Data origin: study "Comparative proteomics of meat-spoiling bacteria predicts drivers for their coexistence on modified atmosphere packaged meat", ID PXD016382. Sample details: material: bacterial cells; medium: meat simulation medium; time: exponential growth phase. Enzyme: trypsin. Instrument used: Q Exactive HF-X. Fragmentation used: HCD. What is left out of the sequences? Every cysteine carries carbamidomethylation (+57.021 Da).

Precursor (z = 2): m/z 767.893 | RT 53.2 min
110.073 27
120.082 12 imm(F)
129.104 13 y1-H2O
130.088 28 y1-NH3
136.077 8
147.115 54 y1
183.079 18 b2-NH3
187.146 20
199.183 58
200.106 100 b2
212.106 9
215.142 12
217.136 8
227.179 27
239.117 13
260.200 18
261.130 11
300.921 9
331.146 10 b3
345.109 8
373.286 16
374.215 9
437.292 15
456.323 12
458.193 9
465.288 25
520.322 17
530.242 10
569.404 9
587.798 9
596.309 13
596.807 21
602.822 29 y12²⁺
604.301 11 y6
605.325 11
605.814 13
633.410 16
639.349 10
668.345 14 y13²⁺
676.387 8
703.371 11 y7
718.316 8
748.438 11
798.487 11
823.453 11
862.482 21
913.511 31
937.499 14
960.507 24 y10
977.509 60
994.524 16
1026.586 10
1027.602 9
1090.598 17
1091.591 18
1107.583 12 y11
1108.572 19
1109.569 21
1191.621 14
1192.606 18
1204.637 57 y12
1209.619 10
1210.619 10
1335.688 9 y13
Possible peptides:
1. AQMPFGSIVAEAGEK (confidence 0.99)
Chemical formula: C67H107N17O22S; Share of listed intensity explained: 34%; Backbone bonds with an ion: 7 of 14; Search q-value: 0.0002
Looks chimeric with: IITHPNFNGNTLDNDIM[Oxidation]LIK, charge 3, m/z 767.07; its peaks: b2 227.179, y2 260.200, y3 373.286, b4 465.288, y4 520.322, y5 633.410, b6 676.387, y6 748.438, b7 823.453, y7 862.482, b8 937.499, y8 977.509, b9 994.524, y9 1090.598, b10 1108.572, b11 1209.619